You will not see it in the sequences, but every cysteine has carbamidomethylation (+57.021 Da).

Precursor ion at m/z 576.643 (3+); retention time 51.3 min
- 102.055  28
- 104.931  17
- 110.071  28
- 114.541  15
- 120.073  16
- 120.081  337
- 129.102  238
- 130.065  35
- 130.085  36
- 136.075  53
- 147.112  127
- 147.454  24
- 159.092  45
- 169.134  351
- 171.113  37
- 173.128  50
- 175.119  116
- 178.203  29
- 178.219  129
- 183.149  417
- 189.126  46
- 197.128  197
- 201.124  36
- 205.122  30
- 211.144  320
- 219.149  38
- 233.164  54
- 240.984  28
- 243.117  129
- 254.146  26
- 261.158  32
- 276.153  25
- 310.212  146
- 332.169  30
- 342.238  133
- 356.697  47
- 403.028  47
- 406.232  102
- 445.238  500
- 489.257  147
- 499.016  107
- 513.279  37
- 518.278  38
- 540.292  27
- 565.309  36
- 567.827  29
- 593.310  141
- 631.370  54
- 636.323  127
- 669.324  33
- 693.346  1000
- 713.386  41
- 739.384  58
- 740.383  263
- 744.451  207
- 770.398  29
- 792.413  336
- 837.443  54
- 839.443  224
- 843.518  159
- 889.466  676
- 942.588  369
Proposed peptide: VFKMSFVPVGFWQR, probability 99%
Elemental formula: C85H122N20O17S | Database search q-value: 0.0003 | Neutral mass: 1726.907 Da | Residues the ladder does not order: V1-S5, W12-Q13
Peak identities: immonium F = 120.08, immonium W = 159.09, internal VP-CO = 169.13, y1 = 175.12, internal VP = 197.13, a2 = 219.15, internal PVG = 254.15, y7++ = 445.24, y3 = 489.26, a5 = 565.31, b5 = 593.31, y4 = 636.32, y5 = 693.35, b6 = 740.38, y6 = 792.41, b7 = 839.44, y7 = 889.47

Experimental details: Sample details: run type: standard; material: synthetic tryptic peptide pool. Fragmentation was carried out by HCD, with Orbitrap Fusion ETD as the instrument. Origin: chemical peptide synthesis.